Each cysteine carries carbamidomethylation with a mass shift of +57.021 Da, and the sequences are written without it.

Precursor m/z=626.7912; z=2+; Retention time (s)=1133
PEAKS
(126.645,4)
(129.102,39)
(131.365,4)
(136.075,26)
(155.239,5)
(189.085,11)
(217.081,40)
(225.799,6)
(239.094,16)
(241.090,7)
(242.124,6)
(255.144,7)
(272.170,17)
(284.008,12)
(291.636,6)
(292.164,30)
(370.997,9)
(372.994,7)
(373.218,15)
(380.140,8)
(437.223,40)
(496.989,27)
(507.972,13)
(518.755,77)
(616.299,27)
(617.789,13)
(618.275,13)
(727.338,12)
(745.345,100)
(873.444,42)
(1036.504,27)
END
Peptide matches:
  SEYKENETPR [0.99]
Modified residues: none
Mass error: -4.2 ppm
Explained intensity: 76%
Backbone bonds with an ion: 6 of 9
Protein's organism: Homo sapiens
Neutral mass: 1251.568 Da
Explained peaks:
272.170: y2
373.218: y3
616.299: y5
745.345: y6
873.444: y7
437.223: y7²⁺
1036.504: y8
518.755: y8²⁺
217.081: b2
380.140: b3
255.144: y2-NH3
727.338: y6-H2O
189.085: a2
617.789: prec-H2O²⁺
618.275: prec-NH3²⁺
292.164: int YK
136.075: Y immonium

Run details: organism=Homo sapiens. Precursor fragmentation: HCD.